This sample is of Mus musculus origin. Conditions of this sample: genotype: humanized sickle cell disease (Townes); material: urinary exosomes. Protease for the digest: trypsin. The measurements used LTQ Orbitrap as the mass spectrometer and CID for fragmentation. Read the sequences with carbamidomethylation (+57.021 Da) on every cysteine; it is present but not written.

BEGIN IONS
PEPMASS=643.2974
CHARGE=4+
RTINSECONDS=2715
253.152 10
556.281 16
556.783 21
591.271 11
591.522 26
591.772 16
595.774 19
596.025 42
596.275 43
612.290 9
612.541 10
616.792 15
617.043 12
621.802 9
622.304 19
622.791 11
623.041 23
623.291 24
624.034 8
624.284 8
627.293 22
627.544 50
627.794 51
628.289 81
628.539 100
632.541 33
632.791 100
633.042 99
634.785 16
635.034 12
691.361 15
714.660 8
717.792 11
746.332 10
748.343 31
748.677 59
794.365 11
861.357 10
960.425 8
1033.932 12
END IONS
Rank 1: no reliable match